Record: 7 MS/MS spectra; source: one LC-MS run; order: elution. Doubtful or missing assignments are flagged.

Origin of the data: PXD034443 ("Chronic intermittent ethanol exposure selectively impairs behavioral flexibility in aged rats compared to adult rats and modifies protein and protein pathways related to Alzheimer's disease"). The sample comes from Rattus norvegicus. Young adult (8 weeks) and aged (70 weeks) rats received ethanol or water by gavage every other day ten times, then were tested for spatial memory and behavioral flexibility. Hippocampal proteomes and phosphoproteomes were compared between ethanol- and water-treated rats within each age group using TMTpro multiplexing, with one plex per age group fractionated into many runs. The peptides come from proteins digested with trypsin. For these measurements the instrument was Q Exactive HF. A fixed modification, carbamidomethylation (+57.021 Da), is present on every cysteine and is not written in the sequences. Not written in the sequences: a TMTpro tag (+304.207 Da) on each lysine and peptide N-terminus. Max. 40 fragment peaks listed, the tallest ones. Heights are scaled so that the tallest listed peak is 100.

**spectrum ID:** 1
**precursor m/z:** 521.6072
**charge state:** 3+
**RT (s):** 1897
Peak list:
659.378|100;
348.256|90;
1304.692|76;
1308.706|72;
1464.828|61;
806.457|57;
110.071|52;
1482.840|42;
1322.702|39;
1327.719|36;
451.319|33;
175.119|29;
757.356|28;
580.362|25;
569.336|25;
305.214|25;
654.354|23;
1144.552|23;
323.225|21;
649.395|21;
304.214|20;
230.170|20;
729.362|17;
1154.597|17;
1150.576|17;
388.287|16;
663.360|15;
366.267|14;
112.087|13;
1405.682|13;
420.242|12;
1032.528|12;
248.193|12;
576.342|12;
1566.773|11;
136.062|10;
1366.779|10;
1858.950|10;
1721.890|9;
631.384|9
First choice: DRT(ph)PEEK
Assignment confidence: 0.99
Molecular formula: C51[13C]14H110N13[15N]4O24P | Monoisotopic mass: 1561.7998 Da | Cleavages seen: 5 of 6 | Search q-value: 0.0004
Identified fragments:
112.087 Imm-R-17
305.214 intact tag
420.242 b1
451.319 y1
576.342 b2
580.362 y2
659.378 b3-98
729.362 a3
757.356 b3
806.457 y4

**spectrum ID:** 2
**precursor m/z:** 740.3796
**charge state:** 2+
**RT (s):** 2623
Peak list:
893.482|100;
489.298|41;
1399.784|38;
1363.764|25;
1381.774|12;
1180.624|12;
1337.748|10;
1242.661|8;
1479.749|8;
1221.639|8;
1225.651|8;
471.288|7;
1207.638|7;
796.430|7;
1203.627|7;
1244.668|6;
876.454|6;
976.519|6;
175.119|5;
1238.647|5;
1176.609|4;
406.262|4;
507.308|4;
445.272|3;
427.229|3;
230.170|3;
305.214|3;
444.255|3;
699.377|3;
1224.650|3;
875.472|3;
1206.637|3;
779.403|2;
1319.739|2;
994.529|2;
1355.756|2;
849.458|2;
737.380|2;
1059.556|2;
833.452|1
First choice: TT(ph)PPPSAPTAR
Assignment confidence: 0.98
Molecular formula: C55[13C]7H104N15[15N]2O22P | Monoisotopic mass: 1478.7455 Da | Cleavages seen: 6 of 10
Identified fragments:
175.119 y1
305.214 intact tag
406.262 b1
427.229 y4-17
444.255 y4
489.298 b2-98
699.377 y7
779.403 y8-17
796.430 y8
875.472 y9-18
876.454 y9-17
893.482 y9
976.519 y10-98
1479.749 prec

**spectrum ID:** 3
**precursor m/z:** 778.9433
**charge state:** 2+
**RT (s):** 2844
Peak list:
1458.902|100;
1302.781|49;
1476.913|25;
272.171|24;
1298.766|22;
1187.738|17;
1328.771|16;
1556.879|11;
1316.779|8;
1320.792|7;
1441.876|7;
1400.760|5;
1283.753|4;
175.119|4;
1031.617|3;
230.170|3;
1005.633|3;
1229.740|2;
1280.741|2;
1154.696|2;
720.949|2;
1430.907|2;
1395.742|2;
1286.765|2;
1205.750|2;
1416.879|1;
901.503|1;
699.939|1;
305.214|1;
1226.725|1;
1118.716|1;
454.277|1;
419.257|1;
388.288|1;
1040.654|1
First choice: GGPGKLS(ph)PR
Assignment confidence: 0.99
Molecular formula: C53[13C]14H116N15[15N]4O20P | Monoisotopic mass: 1555.8733 Da | Cleavages seen: 5 of 8 | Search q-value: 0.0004
Identified fragments:
175.119 y1
272.171 y2
305.214 intact tag
419.257 b2
454.277 y4-98
1005.633 b5
1040.654 y7-98
1118.716 b6
1187.738 b7-98
1556.879 prec

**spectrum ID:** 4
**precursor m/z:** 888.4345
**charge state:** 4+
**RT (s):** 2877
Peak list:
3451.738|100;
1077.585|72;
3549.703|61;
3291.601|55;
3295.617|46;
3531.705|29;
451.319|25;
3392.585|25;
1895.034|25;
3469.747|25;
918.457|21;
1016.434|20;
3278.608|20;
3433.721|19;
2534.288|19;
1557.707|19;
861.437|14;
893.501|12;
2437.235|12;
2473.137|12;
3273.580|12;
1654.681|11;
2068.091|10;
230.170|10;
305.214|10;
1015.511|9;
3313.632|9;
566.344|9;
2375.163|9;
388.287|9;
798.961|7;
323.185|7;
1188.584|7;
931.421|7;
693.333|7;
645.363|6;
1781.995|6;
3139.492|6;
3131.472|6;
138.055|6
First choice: RDS(ph)SEGPPGSEGDGGGQSKPSGGGGVDK
Assignment confidence: 0.85
Molecular formula: C124[13C]21H236N37[15N]6O57P | Monoisotopic mass: 3549.7154 Da | Cleavages seen: 8 of 27 | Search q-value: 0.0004
Identified fragments:
305.214 intact tag
323.185 b3-98(2+)
451.319 y1
566.344 y2
645.363 b3-98
693.333 b11-98(2+)
798.961 y11(2+)
861.437 b5-98
893.501 y7
918.457 b6-98
1015.511 b7-98
1016.434 b6
1077.585 y9
1188.584 b19-98(2+)
1557.707 b13-98
1781.995 y13
2068.091 y17

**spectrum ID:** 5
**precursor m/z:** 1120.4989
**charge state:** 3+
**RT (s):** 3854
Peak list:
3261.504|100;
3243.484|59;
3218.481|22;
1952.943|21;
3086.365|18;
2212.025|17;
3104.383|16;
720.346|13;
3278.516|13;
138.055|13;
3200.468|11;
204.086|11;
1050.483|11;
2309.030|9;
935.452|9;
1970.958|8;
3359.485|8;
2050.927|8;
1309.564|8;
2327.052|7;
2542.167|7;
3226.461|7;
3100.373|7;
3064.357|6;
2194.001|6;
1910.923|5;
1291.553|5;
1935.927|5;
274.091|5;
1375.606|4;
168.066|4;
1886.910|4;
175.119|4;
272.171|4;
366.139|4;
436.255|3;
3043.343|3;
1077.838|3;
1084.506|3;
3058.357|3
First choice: MGAQQDDGSDVRPRS(ph)PEWAGDMTQGQR
Assignment confidence: 0.90
Molecular formula: C127[13C]7H213N42[15N]2O51PS2 | Monoisotopic mass: 3358.4781 Da | Cleavages seen: 7 of 26 | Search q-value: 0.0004
Identified fragments:
175.119 y1
436.255 b1
720.346 y6
935.452 b6
1050.483 b7
1291.553 b10-18
1309.564 b10
1375.606 y12
1886.910 b15-98
1952.943 y17-98
2050.927 y17
2212.025 y20-98
2327.052 y21-98
2542.167 b21-98
3359.485 prec

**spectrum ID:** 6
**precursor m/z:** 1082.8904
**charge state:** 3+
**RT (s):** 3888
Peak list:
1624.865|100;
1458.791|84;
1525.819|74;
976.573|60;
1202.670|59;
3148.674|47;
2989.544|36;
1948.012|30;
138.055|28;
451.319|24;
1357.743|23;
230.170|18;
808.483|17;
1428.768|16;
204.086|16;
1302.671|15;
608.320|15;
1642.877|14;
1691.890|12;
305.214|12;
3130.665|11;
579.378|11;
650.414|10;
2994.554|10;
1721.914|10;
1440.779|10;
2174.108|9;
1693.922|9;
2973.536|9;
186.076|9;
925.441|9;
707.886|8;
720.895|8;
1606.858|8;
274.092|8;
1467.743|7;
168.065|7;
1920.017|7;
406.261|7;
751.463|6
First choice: TSNSTEKTPS(ph)PPEPEPAGTAQK
Assignment confidence: 0.85
Other possibilities: TSNSTEKT(ph)PSPPEPEPAGTAQK (confidence 0.05)
The site of the modification is ambiguous.
Molecular formula: C118[13C]21H228N29[15N]6O50P | Monoisotopic mass: 3245.6639 Da | Cleavages seen: 10 of 21
Identified fragments (best match):
305.214 intact tag
406.261 b1
451.319 y1
579.378 y2
650.414 y3
720.895 b8-17(2+)
751.463 y4
808.483 y5
976.573 y7
1202.670 y9
1428.768 y11
1440.779 b8-17
1525.819 y12
1691.890 y14-98

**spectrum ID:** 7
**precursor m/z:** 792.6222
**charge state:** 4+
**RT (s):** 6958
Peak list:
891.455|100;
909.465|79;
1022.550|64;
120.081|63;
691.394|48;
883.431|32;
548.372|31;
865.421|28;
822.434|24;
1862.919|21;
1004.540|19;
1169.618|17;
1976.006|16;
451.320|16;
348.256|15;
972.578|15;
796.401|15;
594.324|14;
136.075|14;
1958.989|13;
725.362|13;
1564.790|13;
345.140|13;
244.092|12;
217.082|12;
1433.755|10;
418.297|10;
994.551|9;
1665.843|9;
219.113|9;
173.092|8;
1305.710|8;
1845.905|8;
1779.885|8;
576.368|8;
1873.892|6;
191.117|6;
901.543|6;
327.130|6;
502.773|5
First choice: AMSMASILT(ph)NTMEELEES(ph)RQK
Assignment confidence: 0.70
Other possibilities: AMSMAS(ph)ILTNTMEELEES(ph)RQK (confidence 0.10); AMSMASILT(ph)NT(ph)MEELEESRQK (confidence 0.05)
The site of the modification is ambiguous.
Identified fragments (best match):
348.256 a1
451.320 y1
594.324 b3
725.362 b4
796.401 b5
865.421 b6-18
883.431 b6
1433.755 y9-98
1564.790 y10-98
1665.843 y11-98
1779.885 y12-98